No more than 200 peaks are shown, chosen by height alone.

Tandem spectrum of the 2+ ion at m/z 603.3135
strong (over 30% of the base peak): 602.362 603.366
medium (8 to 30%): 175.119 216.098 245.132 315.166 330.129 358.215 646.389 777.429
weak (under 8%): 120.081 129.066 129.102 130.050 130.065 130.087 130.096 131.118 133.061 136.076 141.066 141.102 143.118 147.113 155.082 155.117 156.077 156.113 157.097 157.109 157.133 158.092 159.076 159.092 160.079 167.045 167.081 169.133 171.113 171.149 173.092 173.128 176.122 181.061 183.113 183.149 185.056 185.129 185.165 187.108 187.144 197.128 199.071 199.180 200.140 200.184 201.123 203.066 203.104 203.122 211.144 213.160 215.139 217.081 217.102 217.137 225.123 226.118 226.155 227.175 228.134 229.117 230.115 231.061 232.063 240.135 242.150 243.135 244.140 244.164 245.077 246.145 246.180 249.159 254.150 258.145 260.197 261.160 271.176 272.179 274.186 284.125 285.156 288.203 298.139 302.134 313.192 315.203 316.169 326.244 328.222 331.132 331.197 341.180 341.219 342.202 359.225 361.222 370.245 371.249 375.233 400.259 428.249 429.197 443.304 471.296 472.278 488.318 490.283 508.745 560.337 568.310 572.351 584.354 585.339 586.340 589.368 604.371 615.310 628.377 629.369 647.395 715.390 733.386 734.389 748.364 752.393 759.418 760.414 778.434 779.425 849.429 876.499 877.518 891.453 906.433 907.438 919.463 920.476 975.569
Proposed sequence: DDVVMGTLTVR
Assignment confidence: firm
Mods: none | Elemental formula: C50H88N14O18S | Explained intensity: 20% | Cleavages seen: 9 of 10 | Cleavage: one end was not made by the enzyme | Order not shown by the fragments: none
Fragment ions:
mz,ion
175.119,y1 +R
274.186,y2 +V
375.233,y3 +T
488.318,y4 +L
589.368,y5 +T
646.389,y6 +G
777.429,y7 +M
876.499,y8 +V
975.569,y9 +V
231.061,b2 +DD
330.129,b3 +V
429.197,b4 +V
157.109,y1-H2O
158.092,y1-NH3
471.296,y4-NH3
628.377,y6-H2O
629.369,y6-NH3
759.418,y7-H2O
203.066,a2
302.134,a3
176.122,y1 isotope
232.063,b2 isotope
331.132,b3 isotope
647.395,y6 isotope
778.434,y7 isotope

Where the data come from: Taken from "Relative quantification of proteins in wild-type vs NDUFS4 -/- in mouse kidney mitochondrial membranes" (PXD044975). The sample is from Mus musculus. The sample: material: kidney mitochondrial membranes; genotype: wild type; health: healthy; time: age 4-5 weeks. The digestion used trypsin. Mass spectrometer: Q Exactive HF. Fragmentation method: HCD.